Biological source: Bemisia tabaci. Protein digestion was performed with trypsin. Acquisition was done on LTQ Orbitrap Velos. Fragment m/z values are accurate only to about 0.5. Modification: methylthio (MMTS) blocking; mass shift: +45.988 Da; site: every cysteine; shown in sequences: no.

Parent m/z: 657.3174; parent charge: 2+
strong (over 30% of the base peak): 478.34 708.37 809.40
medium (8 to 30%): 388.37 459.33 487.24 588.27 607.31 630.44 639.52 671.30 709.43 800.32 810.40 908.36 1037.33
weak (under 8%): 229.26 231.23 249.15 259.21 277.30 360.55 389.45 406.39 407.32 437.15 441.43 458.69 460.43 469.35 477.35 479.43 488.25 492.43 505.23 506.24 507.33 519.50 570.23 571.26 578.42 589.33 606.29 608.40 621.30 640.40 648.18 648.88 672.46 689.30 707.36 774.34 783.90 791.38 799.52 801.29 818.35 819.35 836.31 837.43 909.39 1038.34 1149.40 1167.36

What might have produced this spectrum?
{"EFEVTTEPYAK": "firm"}

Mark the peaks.
478.34  y4
607.31  y5
708.37  y6
809.40  y7
908.36  y8
1037.33  y9
519.50  y9^2+
505.23  b4
606.29  b5
707.36  b6
836.31  b7
259.21  b2-18
487.24  b4-18
588.27  b5-18
689.30  b6-18
818.35  b7-18
1149.40  b10-18
249.15  a2
477.35  a4
479.43  y4 13C
506.24  b4 13C
608.40  y5 13C
709.43  y6 13C
810.40  y7 13C
819.35  b7-18 13C
837.43  b7 13C
909.39  y8 13C
1038.34  y9 13C

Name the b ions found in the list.
b4, b5, b6 and b7.

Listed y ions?
y4, y5, y6, y7, y8 and y9.

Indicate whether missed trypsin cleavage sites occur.
No missed sites.